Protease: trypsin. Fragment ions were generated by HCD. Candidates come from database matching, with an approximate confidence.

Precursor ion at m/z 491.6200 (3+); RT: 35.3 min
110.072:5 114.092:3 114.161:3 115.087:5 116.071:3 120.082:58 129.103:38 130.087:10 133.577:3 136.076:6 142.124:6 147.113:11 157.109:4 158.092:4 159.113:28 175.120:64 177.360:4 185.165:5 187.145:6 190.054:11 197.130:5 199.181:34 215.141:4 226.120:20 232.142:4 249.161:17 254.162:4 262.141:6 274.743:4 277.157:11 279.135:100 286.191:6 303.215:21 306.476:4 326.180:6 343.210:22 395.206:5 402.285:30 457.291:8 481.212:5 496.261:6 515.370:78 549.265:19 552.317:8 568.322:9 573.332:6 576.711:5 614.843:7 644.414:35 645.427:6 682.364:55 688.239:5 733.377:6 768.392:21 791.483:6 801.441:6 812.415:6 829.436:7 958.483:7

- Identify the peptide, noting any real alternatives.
  SVRPQNFELVKR (99%)

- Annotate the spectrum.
  120.082 is Imm-F; 157.109 is y1-H2O; 158.092 is y1-NH3; 159.113 is a2; 175.120 is y1; 226.120 is internal PQ; 254.162 is internal RP; 286.191 is y2-NH3; 303.215 is y2; 326.180 is b3-NH3; 343.210 is b3; 402.285 is y3; 515.370 is y4; 568.322 is b5; 644.414 is y5; 682.364 is b6; 791.483 is y6; 801.441 is a7; 812.415 is b7-NH3; 829.436 is b7; 958.483 is b8

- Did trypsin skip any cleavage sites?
  The peptide has 1, after K11.

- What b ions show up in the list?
  b3, b5, b6, b7 and b8.